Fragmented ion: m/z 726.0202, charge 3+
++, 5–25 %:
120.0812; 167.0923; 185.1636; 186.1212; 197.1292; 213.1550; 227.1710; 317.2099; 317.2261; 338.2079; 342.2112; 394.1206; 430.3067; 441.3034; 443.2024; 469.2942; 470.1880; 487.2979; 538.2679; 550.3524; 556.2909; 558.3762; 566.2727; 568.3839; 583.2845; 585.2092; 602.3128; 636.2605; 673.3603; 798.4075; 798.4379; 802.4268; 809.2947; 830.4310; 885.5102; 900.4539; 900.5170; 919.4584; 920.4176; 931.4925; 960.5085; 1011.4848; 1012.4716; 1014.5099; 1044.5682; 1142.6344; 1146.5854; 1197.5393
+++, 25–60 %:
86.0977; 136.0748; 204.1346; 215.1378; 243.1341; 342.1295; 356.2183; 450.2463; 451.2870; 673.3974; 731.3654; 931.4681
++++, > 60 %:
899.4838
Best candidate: EIILVDDYSNDPEDGALLGK (0.99)
Mods: none; Chemical formula: C95H150N22O36; Mass error: -9.0 ppm; Matched intensity: 42%; Bonds covered: 7 of 19; Protein: Polypeptide N-acetylgalactosaminyltransferase 2 (GALNT2, Q10471); Residues: 170-189; Observed mass: 2175.039 Da; Order taken from the database: E1-I2, L4-N10, E13-A16, G19-K20
Annotation:
- L/I immonium, 86.0977
- Y immonium, 136.0748
- y2, 204.1346
- a2, 215.1378
- b2, 243.1341
- b3-H2O, 338.2079
- int(DPE), 342.1295
- b3, 356.2183
- y4, 430.3067
- y9 2+, 450.2463
- b4-H2O, 451.2870
- int(PEDGA), 470.1880
- y8, 802.4268
- y9, 899.4838
- y10, 1014.5099

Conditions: Organism(s): Homo sapiens. Conditions of this sample: material: induced pluripotent stem cells; strain: 32R1-P32. For digestion, trypsin was used. Data acquired on TripleTOF 5600.